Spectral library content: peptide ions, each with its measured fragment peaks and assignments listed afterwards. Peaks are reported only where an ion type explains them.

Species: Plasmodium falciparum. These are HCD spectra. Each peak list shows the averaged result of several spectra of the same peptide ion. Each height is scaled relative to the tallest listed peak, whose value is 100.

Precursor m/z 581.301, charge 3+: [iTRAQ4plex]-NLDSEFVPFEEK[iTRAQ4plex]
Mz 102.055 Int 9 = imm(E)
Mz 145.108 Int 19 = tag ion
Mz 201.125 Int 11 = LD-CO internal
Mz 217.135 Int 23 = PF-CO internal
Mz 229.120 Int 9 = LD internal
Mz 245.130 Int 9 = PF internal
Mz 259.153 Int 12 = b1
Mz 291.216 Int 100 = y1
Mz 397.217 Int 14 = y5^2+
Mz 402.249 Int 15 = y2-H2O
Mz 420.260 Int 29 = y2
Mz 487.267 Int 25 = b3
Mz 531.293 Int 11 = y3-H2O
Mz 549.304 Int 21 = y3
Mz 574.298 Int 9 = b4
Mz 685.332 Int 10 = b5-H2O
Mz 696.373 Int 20 = y4
Mz 703.342 Int 40 = b5
Mz 793.427 Int 27 = y5
Mz 850.411 Int 17 = b6
Probability: 99%

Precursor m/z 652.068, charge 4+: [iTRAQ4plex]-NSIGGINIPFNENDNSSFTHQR
Mz 102.055 Int 15 = imm(E)
Mz 110.072 Int 22 = imm(H)
Mz 145.109 Int 18 = tag ion
Mz 175.120 Int 19 = y1
Mz 200.140 Int 16 = IN-CO internal
Mz 217.135 Int 38 = PF-CO internal
Mz 228.135 Int 17 = IN internal
Mz 245.130 Int 18 = PF internal
Mz 303.179 Int 16 = y2
Mz 359.173 Int 16 = PFN internal
Mz 440.238 Int 22 = y3
Mz 459.271 Int 18 = b3
Mz 516.293 Int 18 = b4
Mz 541.281 Int 22 = y4
Mz 573.315 Int 81 = b5
Mz 686.399 Int 36 = b6
Mz 775.386 Int 19 = y6
Mz 800.443 Int 100 = b7
Mz 846.876 Int 22 = y14^2+
Mz 847.378 Int 26 = y14^2+ isotope
Mz 862.420 Int 22 = y7
Mz 976.464 Int 22 = y8
Mz 1205.533 Int 15 = y10
Probability: 99%

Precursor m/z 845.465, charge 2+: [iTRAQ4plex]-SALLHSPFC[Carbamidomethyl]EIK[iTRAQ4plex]
Mz 110.071 Int 22 = imm(H)
Mz 145.109 Int 26 = tag ion
Mz 225.099 Int 9 = HS internal
Mz 232.141 Int 10 = b1
Mz 251.150 Int 6 = LH internal
Mz 275.184 Int 6 = a2
Mz 291.215 Int 69 = y1
Mz 303.179 Int 36 = b2
Mz 388.268 Int 50 = a3
Mz 404.300 Int 40 = y2
Mz 416.263 Int 100 = b3
Mz 501.353 Int 17 = a4
Mz 515.332 Int 6 = y3-H2O
Mz 529.347 Int 63 = b4
Mz 533.342 Int 9 = y3
Mz 534.202 Int 9 = PFC[Carbamidomethyl]E internal
Mz 638.411 Int 13 = a5
Mz 666.408 Int 17 = b5
Mz 693.372 Int 20 = y4
Mz 735.432 Int 5 = b6-H2O
Mz 753.438 Int 12 = b6
Mz 836.461 Int 10 = parent-H2O^2+
Mz 840.443 Int 7 = y5
Mz 937.495 Int 61 = y6
Mz 1024.527 Int 43 = y7
Mz 1161.585 Int 19 = y8
Probability: 99%

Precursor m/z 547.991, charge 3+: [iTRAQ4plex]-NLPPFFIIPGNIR
Mz 145.109 Int 3 = tag ion
Mz 175.120 Int 9 = y1
Mz 259.154 Int 4 = b1
Mz 269.126 Int 10 = PGN internal
Mz 278.665 Int 14 = y5^2+
Mz 342.183 Int 6 = PPF internal
Mz 372.238 Int 20 = b2
Mz 382.211 Int 5 = IPGN internal
Mz 459.270 Int 11 = y4
Mz 469.292 Int 9 = b3
Mz 489.252 Int 13 = PPFF internal
Mz 539.296 Int 9 = y5-NH3
Mz 556.323 Int 100 = y5
Mz 602.336 Int 5 = PPFFI internal
Mz 669.408 Int 16 = y6
Mz 685.419 Int 9 = a5
Mz 713.414 Int 32 = b5
Mz 782.493 Int 8 = y7
Mz 832.489 Int 14 = a6
Mz 860.483 Int 22 = b6
Mz 929.562 Int 3 = y8
Mz 973.571 Int 4 = b7
Probability: 99%

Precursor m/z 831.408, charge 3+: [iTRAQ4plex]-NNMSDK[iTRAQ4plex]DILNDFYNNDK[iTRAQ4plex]
Mz 136.077 Int 24 = imm(Y)
Mz 145.109 Int 38 = tag ion
Mz 202.084 Int 5 = ND-CO internal
Mz 228.136 Int 5 = LN internal
Mz 229.095 Int 9 = NN internal
Mz 230.079 Int 9 = ND internal
Mz 259.154 Int 14 = b1
Mz 291.217 Int 100 = y1
Mz 373.198 Int 10 = b2
Mz 388.234 Int 13 = y2-H2O
Mz 406.245 Int 11 = y2
Mz 503.262 Int 5 = y3-NH3
Mz 520.289 Int 10 = y3
Mz 538.756 Int 5 = b7-NH3^2+
Mz 547.268 Int 65 = b7^2+
Mz 590.295 Int 7 = SDK[iTRAQ4plex]D internal
Mz 603.810 Int 9 = b8^2+
Mz 617.301 Int 5 = y4-NH3
Mz 634.333 Int 14 = y4
Mz 706.300 Int 11 = b5
Mz 774.887 Int 11 = b11^2+
Mz 797.398 Int 8 = y5
Mz 944.466 Int 6 = y6
Mz 1093.526 Int 5 = b7
Probability: 99%